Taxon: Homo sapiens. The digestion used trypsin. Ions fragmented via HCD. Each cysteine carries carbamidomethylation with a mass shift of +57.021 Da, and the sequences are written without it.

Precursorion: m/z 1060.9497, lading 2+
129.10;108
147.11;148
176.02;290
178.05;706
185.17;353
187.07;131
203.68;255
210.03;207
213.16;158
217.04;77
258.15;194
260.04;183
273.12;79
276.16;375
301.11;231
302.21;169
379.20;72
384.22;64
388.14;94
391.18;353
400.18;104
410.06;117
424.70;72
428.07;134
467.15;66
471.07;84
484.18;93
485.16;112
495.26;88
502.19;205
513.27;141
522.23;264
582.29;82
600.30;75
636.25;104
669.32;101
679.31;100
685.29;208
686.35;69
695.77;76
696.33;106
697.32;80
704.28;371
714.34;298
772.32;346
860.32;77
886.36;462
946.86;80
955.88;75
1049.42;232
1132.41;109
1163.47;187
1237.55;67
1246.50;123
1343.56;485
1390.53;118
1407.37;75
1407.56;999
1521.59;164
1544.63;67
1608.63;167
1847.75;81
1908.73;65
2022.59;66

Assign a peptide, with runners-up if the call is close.
LVGGGESNPM(+15.99)NYNSYMDEK, 99%

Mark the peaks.
1407.56 → y11
1343.56 → y11-64
886.36 → y7
276.16 → y2
704.28 → y11^2
185.17 → a2
391.18 → y3
772.32 → y6
714.34 → b8
522.23 → y4
1049.42 → y8
301.11 → internal GGGE
685.29 → y5
258.15 → y2-18
1163.47 → y9
1608.63 → y13
1521.59 → y12
213.16 → b2
147.11 → y1
513.27 → b6
187.07 → internal GE
1390.53 → y11-17
129.10 → y1-18
696.33 → b8-18
636.25 → internal PM(+15.99)NYN
388.14 → internal GESN
495.26 → b6-18
582.29 → b7-18
697.32 → b8-17
695.77 → y11-17^2
600.30 → b7
686.35 → a8
1544.63 → y13-64
1908.73 → y17
384.22 → b5

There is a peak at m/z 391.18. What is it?
The ion observed at m/z 391.18 is y3. It represents the last 3 residues (DEK), charge 1+.

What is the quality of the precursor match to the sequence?
The mass error is +1.0 ppm, as the calculated m/z is 1060.9486.

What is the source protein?
Friend leukemia integration 1 transcription factor (FLI1, Q01543), residues 91 to 109.